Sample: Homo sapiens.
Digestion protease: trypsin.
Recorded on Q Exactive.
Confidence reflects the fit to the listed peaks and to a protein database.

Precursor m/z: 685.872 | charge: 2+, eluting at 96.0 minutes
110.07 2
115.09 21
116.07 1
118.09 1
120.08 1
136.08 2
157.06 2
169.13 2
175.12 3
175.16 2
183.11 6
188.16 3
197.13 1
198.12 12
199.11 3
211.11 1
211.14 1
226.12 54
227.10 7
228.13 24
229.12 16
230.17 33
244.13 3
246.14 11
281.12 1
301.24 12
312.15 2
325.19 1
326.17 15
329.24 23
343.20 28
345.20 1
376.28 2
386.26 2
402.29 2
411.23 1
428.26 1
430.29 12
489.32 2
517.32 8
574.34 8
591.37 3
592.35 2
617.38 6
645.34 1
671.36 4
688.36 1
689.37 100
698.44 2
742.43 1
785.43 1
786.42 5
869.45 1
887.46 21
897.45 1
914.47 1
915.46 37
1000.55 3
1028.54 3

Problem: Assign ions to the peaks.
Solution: 118.09 (y1), 246.14 (y2), 343.20 (y3), 329.24 (b1), 430.29 (b2), 517.32 (b3), 574.34 (b4), 689.37 (b5), 786.42 (b6), 915.46 (b7), 1028.54 (b8), 228.13 (y2-H2O), 229.12 (y2-NH3), 325.19 (y3-H2O), 326.17 (y3-NH3), 671.36 (b5-H2O), 897.45 (b7-H2O), 301.24 (a1), 402.29 (a2), 489.32 (a3), 887.46 (a7), 1000.55 (a8), 198.12 (internal PQ-CO), 199.11 (internal PE-CO), 211.14 (internal LP), 226.12 (internal PQ), 227.10 (internal PE), 230.17 (cleaved tag)

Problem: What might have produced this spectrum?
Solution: (+229.16)-VTSGDPELPQV (prob. 99%)

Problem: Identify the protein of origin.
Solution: Proepiregulin (EREG, O14944), residues 159 to 169.

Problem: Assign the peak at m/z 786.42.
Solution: The identity of the m/z 786.42 peak is b6: the first 6 residues (VTSGDP), charge 1+.

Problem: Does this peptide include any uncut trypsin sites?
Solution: There are none.